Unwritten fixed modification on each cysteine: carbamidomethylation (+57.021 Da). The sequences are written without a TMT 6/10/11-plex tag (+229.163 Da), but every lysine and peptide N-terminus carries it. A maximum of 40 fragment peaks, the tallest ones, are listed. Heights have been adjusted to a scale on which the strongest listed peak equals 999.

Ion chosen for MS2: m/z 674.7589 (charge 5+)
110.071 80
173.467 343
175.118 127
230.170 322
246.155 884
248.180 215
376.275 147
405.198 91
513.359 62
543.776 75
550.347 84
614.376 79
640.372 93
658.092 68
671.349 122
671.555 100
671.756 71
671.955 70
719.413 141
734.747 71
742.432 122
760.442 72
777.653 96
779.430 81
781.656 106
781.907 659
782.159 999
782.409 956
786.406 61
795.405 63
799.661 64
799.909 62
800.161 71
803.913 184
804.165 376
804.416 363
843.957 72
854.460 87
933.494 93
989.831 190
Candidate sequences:
1) LGLGGDKQNSEEASKPFDRYEDAR (90%)
Formula: C137[13C]12H236N37[15N]3O48
Monoisotopic mass: 3368.7569 Da
Precursor mass error: +0.4 ppm
Intensity explained: 30%
Backbone bonds with an ion: 10 of 23
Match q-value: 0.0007
From protein: ubiquitinyl hydrolase 1 (CTHT_0061210, G0SF90)
Stretches of unproven order: L1-L3, G4-D6, N9-E11, A13-K15, P16-D18, R19-D22
Matched peaks: y_2 = 246.155, tag ion = 230.170, y_1 = 175.118, b_6 = 742.432, parent-NH3 5+ = 671.349, parent-NH3 5+ isotope = 671.555, y_6 2+ = 405.198, b_18 3+ = 854.460, b_7 2+ = 550.347, b_11 2+ = 779.430, b_8 2+ = 614.376, b_12 2+ = 843.957, parent-NH3 5+ 2nd isotope = 671.756, b_15 3+ = 734.747, parent-NH3 5+ 3rd isotope = 671.955, b_3 = 513.359

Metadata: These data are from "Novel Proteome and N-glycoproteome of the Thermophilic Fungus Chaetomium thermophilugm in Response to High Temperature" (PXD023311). The origin of the sample is Thermochaetoides thermophila. Sample details: strain: CGMCC 3.17990; material: mycelium; medium: CCM medium; time: 3 days growth; temperature: 30, 50 and 55 °C mixed in one TMT set; fraction: 16. Enzyme used for proteolysis: trypsin. The spectra come from Q Exactive Plus, and fragmentation was by HCD.